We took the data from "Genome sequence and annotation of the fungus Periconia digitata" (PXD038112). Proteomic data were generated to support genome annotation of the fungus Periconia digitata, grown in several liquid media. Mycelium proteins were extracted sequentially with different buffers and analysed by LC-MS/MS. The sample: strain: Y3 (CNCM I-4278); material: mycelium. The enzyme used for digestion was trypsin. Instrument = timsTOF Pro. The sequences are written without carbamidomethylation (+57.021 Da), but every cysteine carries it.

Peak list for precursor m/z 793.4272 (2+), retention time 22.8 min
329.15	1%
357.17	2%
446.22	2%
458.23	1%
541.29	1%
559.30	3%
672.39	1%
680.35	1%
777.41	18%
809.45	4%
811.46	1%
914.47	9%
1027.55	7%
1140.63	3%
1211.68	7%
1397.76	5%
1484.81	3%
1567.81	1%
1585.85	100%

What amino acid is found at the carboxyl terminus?
K (lysine).

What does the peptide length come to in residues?
The peptide is 14 residues long.

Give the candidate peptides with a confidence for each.
TSSVAIIHPQYLEK
Probability correct: 99%

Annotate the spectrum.
- parent, 1585.85
- y6, 777.41
- y7, 914.47
- y8, 1027.55
- y10, 1211.68
- y12, 1397.76
- b8, 809.45
- y9, 1140.63
- y13, 1484.81
- b6, 559.30
- b4-H2O, 357.17
- b5, 446.22
- b6-H2O, 541.29
- y5, 680.35
- b7, 672.39